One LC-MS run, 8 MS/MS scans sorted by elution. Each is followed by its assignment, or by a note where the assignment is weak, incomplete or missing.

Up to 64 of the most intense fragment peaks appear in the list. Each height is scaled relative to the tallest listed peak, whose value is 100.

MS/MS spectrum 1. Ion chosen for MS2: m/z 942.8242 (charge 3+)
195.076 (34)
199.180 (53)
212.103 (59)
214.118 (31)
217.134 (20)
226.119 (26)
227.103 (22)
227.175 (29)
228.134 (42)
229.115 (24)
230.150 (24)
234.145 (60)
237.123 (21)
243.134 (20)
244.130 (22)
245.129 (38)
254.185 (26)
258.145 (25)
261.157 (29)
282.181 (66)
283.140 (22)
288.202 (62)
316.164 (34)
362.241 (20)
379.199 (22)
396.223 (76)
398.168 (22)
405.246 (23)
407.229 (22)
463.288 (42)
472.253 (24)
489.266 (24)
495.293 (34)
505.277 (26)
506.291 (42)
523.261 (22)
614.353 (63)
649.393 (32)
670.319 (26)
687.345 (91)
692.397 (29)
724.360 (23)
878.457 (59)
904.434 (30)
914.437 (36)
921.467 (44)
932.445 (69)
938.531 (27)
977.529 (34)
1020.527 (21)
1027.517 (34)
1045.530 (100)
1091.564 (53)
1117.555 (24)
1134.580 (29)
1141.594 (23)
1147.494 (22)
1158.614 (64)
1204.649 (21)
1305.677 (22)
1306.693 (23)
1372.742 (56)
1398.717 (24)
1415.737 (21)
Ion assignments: 234.145 y2 +SK, 362.241 y3 +K, 463.288 y4 +T, 649.393 y6 +SV, 878.457 y8 +ND, 977.529 y9 +V, 489.266 y9++, 1091.564 y10 +N, 1204.649 y11 +I, 1372.742 y13 +PA
Rank 1: LYQM[+15.9949]QQNGTLLFPAINVNDSVTKSK as its M+1 isotope
Conf.: fairly confident
Calculated monoisotopic mass: 2824.4429 Da | Cleavages seen: 9 of 24

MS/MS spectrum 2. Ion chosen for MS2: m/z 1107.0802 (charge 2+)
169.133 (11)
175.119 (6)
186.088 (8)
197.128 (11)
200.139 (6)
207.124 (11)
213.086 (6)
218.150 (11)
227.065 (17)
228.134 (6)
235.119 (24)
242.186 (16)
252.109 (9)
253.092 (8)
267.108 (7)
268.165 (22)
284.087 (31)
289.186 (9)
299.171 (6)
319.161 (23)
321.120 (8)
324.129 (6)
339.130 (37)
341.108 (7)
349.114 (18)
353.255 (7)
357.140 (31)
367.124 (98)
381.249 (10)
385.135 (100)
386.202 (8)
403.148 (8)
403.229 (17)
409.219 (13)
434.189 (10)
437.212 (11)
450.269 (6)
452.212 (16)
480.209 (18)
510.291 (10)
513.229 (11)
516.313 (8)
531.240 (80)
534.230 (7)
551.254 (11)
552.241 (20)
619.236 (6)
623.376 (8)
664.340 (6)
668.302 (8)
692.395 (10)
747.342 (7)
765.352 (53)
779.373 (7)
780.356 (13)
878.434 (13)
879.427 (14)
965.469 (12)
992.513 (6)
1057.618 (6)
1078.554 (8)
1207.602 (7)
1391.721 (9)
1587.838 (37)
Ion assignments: 319.161 y3 +GDK, 434.189 y4 +D, 531.240 y5 +P, 668.302 y6 +H, 765.352 y7 +P, 878.434 y8 +L, 965.469 y9 +S, 1078.554 y10 +L, 1207.602 y11 +E, 1391.721 y13 +AI, 1587.838 y15 +PV, 227.065 b2 +EN[-17.0265], 284.087 b3 +G, 385.135 b4 +T, 513.229 y5-H2O, 747.342 y7-H2O, 367.124 b4-H2O, 480.209 b5-H2O, 357.140 a4, 169.133 internal PV-CO, 197.128 internal PV, 207.124 internal PH-CO, 213.086 internal PD, 235.119 internal PH, 242.186 internal LK, 268.165 internal PVA, 381.249 internal PVAI, 510.291 internal PVAIE, 623.376 internal PVAIEL
Rank 1: EN[-17.0265]GTLKPVAIELSLPHPDGDK
Conf.: leaning

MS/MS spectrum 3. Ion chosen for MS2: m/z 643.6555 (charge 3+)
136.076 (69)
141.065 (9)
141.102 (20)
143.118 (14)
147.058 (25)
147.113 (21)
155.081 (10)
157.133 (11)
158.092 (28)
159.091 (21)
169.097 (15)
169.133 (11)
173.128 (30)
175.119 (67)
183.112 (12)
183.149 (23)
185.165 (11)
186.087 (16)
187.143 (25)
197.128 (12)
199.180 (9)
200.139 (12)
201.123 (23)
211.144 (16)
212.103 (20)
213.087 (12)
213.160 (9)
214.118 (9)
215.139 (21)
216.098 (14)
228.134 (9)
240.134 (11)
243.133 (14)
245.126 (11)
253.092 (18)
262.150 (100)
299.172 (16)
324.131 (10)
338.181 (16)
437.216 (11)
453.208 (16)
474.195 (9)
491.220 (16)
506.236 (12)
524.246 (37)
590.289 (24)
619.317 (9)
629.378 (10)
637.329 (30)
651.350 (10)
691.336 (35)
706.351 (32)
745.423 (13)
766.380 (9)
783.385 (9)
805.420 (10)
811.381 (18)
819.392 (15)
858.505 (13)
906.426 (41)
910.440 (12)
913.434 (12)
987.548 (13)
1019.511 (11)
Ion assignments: none made
Rank 1: none found

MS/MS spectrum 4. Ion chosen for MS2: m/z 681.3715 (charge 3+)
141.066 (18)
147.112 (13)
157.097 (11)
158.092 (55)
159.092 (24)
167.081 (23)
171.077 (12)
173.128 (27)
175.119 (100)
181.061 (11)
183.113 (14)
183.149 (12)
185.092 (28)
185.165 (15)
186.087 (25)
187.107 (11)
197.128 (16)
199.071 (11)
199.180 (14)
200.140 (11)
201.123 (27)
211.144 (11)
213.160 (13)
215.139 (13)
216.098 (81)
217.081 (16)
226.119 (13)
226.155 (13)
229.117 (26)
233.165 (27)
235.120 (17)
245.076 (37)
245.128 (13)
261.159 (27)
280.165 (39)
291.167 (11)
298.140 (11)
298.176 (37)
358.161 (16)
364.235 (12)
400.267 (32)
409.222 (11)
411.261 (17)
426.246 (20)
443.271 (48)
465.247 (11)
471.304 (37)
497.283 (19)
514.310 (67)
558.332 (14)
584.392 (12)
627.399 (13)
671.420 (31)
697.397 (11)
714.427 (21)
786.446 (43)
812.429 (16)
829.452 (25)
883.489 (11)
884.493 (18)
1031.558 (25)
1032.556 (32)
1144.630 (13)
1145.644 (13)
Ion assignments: 175.119 y1 +R, 443.271 y3 +PK[+43.0058], 514.310 y4 +A, 627.399 y5 +I, 714.427 y6 +S, 829.452 y7 +D, 186.087 b2 +NA, 426.246 y3-NH3, 497.283 y4-NH3, 697.397 y6-NH3, 812.429 y7-NH3, 465.247 b5-H2O, 158.092 a2, 280.165 internal PSI-H2O, 298.176 internal PSI, 358.161 internal IDE, 411.261 internal PSII, 558.332 internal PSIIF
Rank 1: NAPSIIFIDEIDSIAPK[+43.0058]R
Conf.: tentative

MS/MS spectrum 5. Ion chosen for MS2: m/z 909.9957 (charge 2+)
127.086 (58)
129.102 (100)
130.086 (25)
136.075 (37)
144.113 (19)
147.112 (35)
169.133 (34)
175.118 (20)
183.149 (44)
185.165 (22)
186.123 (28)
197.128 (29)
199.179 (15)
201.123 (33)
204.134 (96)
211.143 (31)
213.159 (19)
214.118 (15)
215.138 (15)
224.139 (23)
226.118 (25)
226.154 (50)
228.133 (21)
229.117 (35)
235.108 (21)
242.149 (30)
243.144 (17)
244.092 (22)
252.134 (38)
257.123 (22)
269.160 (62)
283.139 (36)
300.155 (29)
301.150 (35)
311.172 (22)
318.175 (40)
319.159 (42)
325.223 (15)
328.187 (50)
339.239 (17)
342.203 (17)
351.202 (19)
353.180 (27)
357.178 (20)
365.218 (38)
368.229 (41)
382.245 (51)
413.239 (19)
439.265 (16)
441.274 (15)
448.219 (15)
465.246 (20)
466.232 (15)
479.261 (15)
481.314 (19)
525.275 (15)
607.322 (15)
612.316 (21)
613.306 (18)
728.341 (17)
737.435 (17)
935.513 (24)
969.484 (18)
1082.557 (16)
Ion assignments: 147.112 y1 +K, 204.134 y2 +G, 318.175 y3 +N, 465.246 y4 +F, 612.316 y5 +F, 211.143 b2 +IP, 382.245 b3 +K[+43.0058], 481.314 b4 +V, 129.102 y1-H2O, 130.086 y1-NH3, 186.123 y2-H2O, 301.150 y3-NH3, 448.219 y4-NH3, 365.218 b3-NH3, 183.149 a2, 357.178 internal VQE, 368.229 internal PK[+43.0058]V
Rank 1: IPK[+43.0058]VQELLQDFFNGK
Conf.: fairly confident
Calculated monoisotopic mass: 1817.9676 Da | Cleavages seen: 8 of 14

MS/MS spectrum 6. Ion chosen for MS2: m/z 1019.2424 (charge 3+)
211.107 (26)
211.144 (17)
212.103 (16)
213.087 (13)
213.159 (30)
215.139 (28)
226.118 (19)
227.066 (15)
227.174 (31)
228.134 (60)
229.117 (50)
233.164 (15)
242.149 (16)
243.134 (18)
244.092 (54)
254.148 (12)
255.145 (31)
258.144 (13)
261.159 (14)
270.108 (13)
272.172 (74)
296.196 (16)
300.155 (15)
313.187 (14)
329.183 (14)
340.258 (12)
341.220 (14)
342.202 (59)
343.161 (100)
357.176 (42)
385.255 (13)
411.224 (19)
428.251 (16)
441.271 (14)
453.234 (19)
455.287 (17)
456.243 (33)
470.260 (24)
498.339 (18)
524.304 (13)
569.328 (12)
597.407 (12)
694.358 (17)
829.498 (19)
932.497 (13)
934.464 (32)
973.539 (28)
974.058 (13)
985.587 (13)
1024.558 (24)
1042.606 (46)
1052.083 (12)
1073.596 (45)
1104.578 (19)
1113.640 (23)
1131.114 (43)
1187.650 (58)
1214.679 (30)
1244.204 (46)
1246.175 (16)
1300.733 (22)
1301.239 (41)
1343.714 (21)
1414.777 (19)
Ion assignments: 272.172 y2 +PR, 385.255 y3 +I, 498.339 y4 +L, 597.407 y5 +V, 829.498 y7 +MT, 985.587 y9 +GV, 1042.606 y10 +G, 1113.640 y11 +A, 1214.679 y12 +T, 973.539 y19++, 1073.596 y21++ +VT, 1131.114 y22++ +D, 1187.650 y23++ +L, 1244.204 y24++ +L, 1300.733 y25++ +L, 1414.777 y27++ +DL, 228.134 b2 +VQ, 343.161 b3 +D, 456.243 b4 +L, 569.328 b5 +L, 255.145 y2-NH3, 341.220 y6-NH3++, 211.107 b2-NH3, 428.251 a4, 211.144 internal PL, 213.159 internal VL, 227.174 internal LL, 229.117 internal DL, 244.092 internal QD, 258.144 internal SLG, 340.258 internal LLL, 342.202 internal DLL, 357.176 internal QDL, 441.271 internal LLDV, 455.287 internal DLLL, 470.260 internal QDLL, 1301.239 y25++ M+1
Rank 1: VQDLLLLDVTPLSLGLETAGGVMTVLIPR with a sodium ion in place of a proton (+21.982 Da) (unlocalised)
Conf.: fairly confident

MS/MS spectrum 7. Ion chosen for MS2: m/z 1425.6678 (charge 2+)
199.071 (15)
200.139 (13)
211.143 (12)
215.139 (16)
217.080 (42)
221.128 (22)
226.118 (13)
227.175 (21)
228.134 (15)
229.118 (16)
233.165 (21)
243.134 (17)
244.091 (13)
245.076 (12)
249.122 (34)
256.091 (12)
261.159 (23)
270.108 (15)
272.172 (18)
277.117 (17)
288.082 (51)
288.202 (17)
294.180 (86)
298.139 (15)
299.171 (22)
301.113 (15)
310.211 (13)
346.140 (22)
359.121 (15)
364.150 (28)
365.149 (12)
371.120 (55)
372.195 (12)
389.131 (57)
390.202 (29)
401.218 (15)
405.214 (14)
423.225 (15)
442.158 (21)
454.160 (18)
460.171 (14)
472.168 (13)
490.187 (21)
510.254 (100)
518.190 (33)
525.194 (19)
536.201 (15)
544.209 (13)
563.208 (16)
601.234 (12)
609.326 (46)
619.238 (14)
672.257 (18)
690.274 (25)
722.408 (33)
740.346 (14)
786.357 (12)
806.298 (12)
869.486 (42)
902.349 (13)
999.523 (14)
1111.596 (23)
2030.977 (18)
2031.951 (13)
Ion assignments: 294.180 y2 +FK, 423.225 y3 +E, 510.254 y4 +S, 609.326 y5 +V, 722.408 y6 +L, 869.486 y7 +F, 1111.596 y9 +LE, 460.171 b5, 405.214 y3-H2O, 270.108 b3-H2O, 442.158 b5-H2O, 690.274 b7-H2O, 228.134 internal LGG, 244.091 internal GGE, 288.082 internal N[+0.9840]GD, 299.171 internal NAL, 301.113 internal DNA, 346.140 internal DTF-H2O, 359.121 internal GGED, 364.150 internal DTF, 372.195 internal LEF-H2O, 389.131 internal TN[+0.9840]GD, 390.202 internal LEF
Rank 1: ATN[+0.9840]GDTFLGGEDFDNALLEFLVSEFK
Conf.: fairly confident
Calculated monoisotopic mass: 2849.3283 Da | Cleavages seen: 8 of 25

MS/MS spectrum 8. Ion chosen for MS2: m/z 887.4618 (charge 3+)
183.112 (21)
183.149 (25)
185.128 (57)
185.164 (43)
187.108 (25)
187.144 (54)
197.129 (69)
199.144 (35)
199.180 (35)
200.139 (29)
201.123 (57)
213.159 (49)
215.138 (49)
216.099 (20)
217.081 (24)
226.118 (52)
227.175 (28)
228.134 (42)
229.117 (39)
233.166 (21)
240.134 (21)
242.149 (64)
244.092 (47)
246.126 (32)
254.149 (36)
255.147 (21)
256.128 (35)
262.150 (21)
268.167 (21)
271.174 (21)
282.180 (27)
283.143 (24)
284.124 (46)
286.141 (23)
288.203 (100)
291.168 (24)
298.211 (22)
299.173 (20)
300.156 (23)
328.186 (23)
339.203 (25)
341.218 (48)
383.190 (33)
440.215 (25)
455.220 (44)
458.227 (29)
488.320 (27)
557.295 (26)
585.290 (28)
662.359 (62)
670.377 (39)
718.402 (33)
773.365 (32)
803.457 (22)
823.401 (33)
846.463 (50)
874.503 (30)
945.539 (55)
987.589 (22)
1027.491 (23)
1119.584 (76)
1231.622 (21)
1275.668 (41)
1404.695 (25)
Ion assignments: 288.203 y2 +LR, 488.320 y4 +TV, 718.402 y6 +TE, 846.463 y7 +Q, 945.539 y8 +V, 1119.584 y9 +C[+71.0371], 1275.668 y11 +GV, 1404.695 y12 +E, 215.138 b2 +IT, 458.227 b5 +DGA, 670.377 b7 +LV, 271.174 y2-NH3, 197.129 b2-H2O, 440.215 b5-H2O, 187.144 a2, 242.149 internal GAL, 244.092 internal DGA, 286.141 internal EGV, 298.211 internal VVV, 300.156 internal IEG, 341.218 internal GALV
Rank 1: ITDGALVVVDC[+57.0215]IEGVC[+71.0371]VQTETVLR
Conf.: tentative

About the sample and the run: Peptides were generated by digestion with trypsin. Fragmentation type: HCD.